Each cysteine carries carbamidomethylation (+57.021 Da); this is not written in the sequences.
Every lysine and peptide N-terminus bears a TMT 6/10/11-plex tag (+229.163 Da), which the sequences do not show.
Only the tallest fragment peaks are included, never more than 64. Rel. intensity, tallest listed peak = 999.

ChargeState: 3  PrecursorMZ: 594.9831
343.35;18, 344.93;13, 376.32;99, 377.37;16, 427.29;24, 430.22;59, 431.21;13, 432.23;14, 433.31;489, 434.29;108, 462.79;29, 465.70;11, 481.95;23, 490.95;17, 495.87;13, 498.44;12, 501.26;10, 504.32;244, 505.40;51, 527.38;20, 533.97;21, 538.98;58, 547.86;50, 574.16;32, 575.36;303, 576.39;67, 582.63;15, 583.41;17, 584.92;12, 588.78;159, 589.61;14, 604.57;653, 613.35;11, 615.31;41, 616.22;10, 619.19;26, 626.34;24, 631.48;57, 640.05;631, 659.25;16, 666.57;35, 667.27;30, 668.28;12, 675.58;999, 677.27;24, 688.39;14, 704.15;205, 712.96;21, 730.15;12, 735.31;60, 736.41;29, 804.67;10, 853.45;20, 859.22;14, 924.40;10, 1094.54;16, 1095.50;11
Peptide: LPLGGWAEDGQPASR
Est. probability: 0.90
Modified residues: only the fixed ones
Cleavages seen: 5 of 14
Species: Mus musculus
Order taken from the database: L1-G5, E8-D9, G10-Q11, P12-R15
Explained peaks: y6 (615.31); b5 (667.27); b6 (853.45); b7²⁺ (462.79); b11²⁺ (677.27); b10-H2O²⁺ (604.57); y6 iso1 (616.22); b5 iso1 (668.28)

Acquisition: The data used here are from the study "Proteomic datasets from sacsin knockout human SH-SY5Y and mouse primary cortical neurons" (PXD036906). Derived from Mus musculus. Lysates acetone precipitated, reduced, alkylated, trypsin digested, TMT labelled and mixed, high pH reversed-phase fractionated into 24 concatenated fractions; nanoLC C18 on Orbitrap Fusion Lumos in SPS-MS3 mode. Cleaved with trypsin. Dissociation method: CID. Expect fragment mass errors of up to 0.5 m/z.